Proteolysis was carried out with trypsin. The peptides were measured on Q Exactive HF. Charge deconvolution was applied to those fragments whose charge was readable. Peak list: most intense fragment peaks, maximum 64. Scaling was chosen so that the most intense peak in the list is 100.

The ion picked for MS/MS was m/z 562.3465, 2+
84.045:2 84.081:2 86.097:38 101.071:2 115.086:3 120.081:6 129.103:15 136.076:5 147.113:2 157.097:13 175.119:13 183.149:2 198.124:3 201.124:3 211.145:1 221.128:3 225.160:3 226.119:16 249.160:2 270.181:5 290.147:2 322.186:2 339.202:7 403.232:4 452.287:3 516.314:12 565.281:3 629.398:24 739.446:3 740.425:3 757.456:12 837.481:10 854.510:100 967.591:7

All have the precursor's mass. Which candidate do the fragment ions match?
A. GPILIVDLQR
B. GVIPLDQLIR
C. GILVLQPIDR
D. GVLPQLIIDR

Candidate D: GVLPQLIIDR. The matched b and y ions number 1 for A, 6 for B, 3 for C and 10 for D.

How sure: secure
Fragment assignments:
84.045,Imm-Q-NH3
86.097,Imm-L/I
101.071,Imm-Q
129.103,a(2)
157.097,b(2)
175.119,y(1)
183.149,internal LP-CO
198.124,internal PQ-CO
211.145,internal LP
226.119,internal PQ
270.181,b(3)
290.147,y(2)
339.202,internal LPQ
403.232,y(3)
452.287,internal LPQL
516.314,y(4)
629.398,y(5)
739.446,y(6)-H2O
740.425,y(6)-NH3
757.456,y(6)
837.481,y(7)-NH3
854.510,y(7)
967.591,y(8)